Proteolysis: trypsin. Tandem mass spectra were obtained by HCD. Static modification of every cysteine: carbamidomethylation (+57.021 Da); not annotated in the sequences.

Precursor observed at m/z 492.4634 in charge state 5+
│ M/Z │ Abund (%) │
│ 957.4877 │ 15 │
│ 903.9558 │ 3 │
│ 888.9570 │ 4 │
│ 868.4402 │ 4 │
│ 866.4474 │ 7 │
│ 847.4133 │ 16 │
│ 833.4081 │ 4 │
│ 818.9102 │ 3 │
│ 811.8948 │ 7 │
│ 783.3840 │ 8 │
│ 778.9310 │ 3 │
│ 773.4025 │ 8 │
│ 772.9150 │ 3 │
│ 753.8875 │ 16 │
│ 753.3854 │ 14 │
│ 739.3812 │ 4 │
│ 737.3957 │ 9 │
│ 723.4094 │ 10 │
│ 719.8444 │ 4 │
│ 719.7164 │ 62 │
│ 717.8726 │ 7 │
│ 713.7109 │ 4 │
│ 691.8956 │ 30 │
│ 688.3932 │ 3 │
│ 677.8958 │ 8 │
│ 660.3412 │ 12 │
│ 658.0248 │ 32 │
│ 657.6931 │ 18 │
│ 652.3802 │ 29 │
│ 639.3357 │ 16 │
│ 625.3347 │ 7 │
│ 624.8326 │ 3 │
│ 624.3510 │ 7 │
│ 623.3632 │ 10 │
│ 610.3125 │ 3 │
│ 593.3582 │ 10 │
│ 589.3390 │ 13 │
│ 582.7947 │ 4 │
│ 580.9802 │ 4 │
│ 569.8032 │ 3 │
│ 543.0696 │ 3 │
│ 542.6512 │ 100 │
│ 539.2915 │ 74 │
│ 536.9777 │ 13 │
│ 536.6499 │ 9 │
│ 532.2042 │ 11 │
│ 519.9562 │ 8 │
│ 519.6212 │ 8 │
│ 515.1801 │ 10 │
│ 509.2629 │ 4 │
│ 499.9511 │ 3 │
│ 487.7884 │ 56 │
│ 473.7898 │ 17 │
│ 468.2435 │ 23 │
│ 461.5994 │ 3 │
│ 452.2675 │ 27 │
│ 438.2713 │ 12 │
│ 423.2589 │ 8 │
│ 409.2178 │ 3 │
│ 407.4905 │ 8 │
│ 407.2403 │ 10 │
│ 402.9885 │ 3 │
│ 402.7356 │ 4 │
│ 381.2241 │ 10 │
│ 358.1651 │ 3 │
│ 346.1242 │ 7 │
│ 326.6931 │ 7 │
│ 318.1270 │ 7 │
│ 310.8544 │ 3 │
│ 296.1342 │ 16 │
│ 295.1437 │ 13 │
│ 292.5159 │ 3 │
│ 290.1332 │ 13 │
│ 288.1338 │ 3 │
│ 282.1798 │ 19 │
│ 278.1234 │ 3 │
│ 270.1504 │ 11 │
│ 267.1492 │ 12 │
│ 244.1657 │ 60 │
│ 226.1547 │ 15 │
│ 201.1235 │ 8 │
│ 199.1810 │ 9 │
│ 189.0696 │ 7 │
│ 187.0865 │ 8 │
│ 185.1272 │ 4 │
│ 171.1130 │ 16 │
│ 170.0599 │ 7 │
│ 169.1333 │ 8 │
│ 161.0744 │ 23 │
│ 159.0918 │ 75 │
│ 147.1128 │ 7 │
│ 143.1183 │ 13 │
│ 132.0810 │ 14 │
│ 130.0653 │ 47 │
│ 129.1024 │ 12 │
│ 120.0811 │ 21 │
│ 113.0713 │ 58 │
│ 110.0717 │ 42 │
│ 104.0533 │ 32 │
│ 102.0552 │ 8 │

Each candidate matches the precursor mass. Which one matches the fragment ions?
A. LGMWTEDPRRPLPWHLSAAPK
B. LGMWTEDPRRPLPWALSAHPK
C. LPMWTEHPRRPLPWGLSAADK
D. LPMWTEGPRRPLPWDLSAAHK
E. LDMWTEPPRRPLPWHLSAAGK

(B)

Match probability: 0.99
Ions assigned: 102.06 = Imm-E; 104.05 = Imm-M; 110.07 = Imm-H; 129.10 = y1-H2O; 143.12 = a2; 147.11 = y1; 159.09 = Imm-W; 161.07 = int. GM-CO; 171.11 = b2; 185.13 = int. AL; 189.07 = int. GM; 201.12 = int. LS; 226.15 = y2-H2O; 244.17 = y2; 270.15 = y5++; 278.12 = int. SAH-H2O; 288.13 = int. WT; 290.13 = int. MW-CO; 296.13 = int. SAH; 318.13 = int. MW; 326.69 = y6++; 346.12 = int. TED; 381.22 = y3; 409.22 = int. LSAH; 532.20 = int. WTED; 539.29 = y5; 542.65 = y14+++; 652.38 = y6; 657.69 = y17+++; 658.02 = y17+++ M+1; 677.90 = y12-H2O++; 717.87 = b12-H2O++; 719.72 = y18+++; 723.41 = y7; 868.44 = b14++; 903.96 = b15++